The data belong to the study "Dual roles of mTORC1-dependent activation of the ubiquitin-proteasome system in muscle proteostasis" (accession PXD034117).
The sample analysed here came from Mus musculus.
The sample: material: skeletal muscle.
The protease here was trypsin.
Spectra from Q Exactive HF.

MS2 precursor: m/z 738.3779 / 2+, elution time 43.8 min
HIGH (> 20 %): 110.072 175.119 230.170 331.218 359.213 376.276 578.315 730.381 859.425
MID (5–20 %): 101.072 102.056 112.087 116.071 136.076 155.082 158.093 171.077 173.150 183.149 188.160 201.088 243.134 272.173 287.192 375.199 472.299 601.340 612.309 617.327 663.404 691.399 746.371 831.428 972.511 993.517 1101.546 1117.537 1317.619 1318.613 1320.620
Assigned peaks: 102.056 (E immonium); 112.087 (R-NH3 immonium); 158.093 (y(1)-NH3+); 175.119 (y(1)+); 201.088 (internal-EA); 230.170 (whole tag); 243.134 (internal-LE); 331.218 (a(1)+); 359.213 (b(1)+); 375.199 (y(3)+); 472.299 (b(2)+); 601.340 (b(3)+); 617.327 (y(5)+); 730.381 (b(4)+); 746.371 (y(6)+); 831.428 (a(5)+); 859.425 (b(5)+); 972.511 (b(6)+); 1101.546 (b(7)+); 1117.537 (y(9)+)
Proposed peptide: [+229.1629]-ELEEELEAER [0.50]; or [+229.1629]-ELEEEIEAER [0.50]
Observed mass: 1474.741 Da